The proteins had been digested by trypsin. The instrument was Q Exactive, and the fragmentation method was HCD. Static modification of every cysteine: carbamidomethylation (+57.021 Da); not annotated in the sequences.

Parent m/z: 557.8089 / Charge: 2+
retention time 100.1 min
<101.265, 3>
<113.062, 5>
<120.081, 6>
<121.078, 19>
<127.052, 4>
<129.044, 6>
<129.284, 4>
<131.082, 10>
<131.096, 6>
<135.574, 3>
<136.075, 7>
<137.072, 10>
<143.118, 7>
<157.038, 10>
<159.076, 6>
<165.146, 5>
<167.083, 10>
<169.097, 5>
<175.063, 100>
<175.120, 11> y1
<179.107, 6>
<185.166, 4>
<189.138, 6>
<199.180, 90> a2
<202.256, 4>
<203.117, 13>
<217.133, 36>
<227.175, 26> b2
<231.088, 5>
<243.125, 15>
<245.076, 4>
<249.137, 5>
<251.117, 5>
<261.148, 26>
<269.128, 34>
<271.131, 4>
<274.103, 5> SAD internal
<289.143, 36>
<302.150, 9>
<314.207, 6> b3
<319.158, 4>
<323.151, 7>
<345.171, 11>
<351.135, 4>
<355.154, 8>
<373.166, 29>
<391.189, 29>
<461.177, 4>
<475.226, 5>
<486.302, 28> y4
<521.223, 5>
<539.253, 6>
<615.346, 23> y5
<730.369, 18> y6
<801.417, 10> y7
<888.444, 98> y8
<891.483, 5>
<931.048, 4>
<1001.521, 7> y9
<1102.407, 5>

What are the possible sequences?
LLSADEPTLR (prob. 0.99)